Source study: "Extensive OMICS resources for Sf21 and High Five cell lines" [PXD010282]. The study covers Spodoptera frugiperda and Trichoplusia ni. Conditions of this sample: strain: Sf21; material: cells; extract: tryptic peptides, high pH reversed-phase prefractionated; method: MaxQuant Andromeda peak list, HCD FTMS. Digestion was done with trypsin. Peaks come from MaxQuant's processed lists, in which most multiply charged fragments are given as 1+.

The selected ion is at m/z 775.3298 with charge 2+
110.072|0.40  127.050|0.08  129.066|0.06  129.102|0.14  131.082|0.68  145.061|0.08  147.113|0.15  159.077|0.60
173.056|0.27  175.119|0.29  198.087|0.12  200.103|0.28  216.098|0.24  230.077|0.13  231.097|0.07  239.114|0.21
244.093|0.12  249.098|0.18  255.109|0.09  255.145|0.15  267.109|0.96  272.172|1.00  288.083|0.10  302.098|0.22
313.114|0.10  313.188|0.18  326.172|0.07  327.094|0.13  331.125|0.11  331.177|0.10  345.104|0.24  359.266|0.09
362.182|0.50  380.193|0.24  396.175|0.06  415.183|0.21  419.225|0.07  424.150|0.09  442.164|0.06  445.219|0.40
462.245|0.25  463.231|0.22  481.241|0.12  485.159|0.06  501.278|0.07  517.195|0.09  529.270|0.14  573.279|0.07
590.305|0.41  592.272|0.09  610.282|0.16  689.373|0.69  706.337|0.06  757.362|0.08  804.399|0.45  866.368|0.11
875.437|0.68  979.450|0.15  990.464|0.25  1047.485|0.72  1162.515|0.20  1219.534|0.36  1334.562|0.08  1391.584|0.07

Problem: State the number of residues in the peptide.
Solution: Its length is 15 residues.

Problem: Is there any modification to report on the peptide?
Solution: Yes. Mods: oxidation to kynurenine on W13.

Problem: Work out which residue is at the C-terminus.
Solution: Arginine, i.e. R.

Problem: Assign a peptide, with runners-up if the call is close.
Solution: SAGDGDGDADVQW(+3.99)PR
Match confidence: fairly high
Next best: none found

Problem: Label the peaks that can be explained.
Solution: 129.07 (int AG); 131.08 (a2); 145.06 (int GD-28); 159.08 (b2); 173.06 (int GD); 175.12 (y1); 198.09 (b3-18); 216.10 (b3); 230.08 (int GDG); 244.09 (int AGD); 255.15 (y2-17); 272.17 (y2); 288.08 (int DGD); 302.10 (int DAD); 313.11 (b4-18); 331.13 (b4); 345.10 (int GDGD); 445.22 (y3-17); 462.25 (y3); 485.16 (b6-18); 573.28 (y4-17); 590.31 (y4); 689.37 (y5); 804.40 (y6); 875.44 (y7); 990.46 (y8); 1047.49 (y9); 1162.52 (y10); 1219.53 (y11); 1334.56 (y12); 1391.58 (y13)

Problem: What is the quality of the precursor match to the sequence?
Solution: theoretical_mz=775.3293; error=+0.6 ppm.

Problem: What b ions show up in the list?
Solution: b2, b3 and b4.

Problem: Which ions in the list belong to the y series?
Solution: y1, y2, y3, y4, y5, y6, y7, y8, y9, y10, y11, y12 and y13.

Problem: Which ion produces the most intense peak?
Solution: m/z 272.172 is y2: the last 2 residues (PR), charge 1+.